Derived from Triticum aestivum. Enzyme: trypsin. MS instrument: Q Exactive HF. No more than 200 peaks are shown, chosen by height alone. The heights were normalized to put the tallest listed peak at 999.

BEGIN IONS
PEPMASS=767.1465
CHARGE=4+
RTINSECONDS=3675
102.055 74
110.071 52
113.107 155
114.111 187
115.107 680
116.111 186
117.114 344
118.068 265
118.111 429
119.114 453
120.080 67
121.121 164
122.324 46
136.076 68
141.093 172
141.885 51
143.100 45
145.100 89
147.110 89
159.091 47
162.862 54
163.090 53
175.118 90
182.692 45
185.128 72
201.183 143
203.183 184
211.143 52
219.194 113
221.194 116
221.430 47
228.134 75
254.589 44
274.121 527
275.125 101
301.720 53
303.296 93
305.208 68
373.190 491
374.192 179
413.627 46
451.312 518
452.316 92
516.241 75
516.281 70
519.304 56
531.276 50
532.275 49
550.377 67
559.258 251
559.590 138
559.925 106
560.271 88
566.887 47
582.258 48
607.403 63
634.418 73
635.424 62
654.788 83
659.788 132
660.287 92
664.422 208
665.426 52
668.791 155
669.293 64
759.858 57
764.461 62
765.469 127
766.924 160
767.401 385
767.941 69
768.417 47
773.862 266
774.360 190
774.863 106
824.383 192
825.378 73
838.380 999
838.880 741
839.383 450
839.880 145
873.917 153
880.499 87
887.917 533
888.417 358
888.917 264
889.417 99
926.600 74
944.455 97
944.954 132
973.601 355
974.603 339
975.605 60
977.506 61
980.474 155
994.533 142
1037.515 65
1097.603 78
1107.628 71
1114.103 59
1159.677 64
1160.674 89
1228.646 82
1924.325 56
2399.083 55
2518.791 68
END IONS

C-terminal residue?
K = lysine.

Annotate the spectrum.
y1+ 451.312
y2+ 550.377
y3+ 607.403
y4+ 664.422
y5+ 765.469
y6+ 880.499
y7+ 994.533
y8+ 1107.628
b9++ 668.791
b11++ 773.862
b11+++ 516.241
b12++ 838.380
b12+++ 559.258
b13++ 887.917
b14++ 944.455
y7-NH3+ 977.506
y9-H2O+ 1160.674
b9-H2O++ 659.788
int. IA 185.128
int. PL 211.143
int. IN 228.134
imm E 102.055
imm H 110.071
imm W 159.091
cleaved tag 305.208
reporter 113.107
reporter 114.111
reporter 115.107
reporter 116.111
reporter 117.114
reporter 118.111
reporter 119.114
reporter 121.121
y1+ 13C 452.316
b12+++ 13C 559.590
b12+++ 13C2 559.925
b9-H2O++ 13C 660.287
y4+ 13C 665.426
b9++ 13C 669.293
b11++ 13C 774.360
b11++ 13C2 774.863
b12++ 13C 838.880
b12++ 13C2 839.383
b12++ 13C3 839.880
b13++ 13C 888.417
b13++ 13C2 888.917
b13++ 13C3 889.417
b14++ 13C 944.954

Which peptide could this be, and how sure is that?
(itraq8)-C(mmts)WHGRGDSSPLEVIAINDTGGVK(itraq8) (prob. 99%)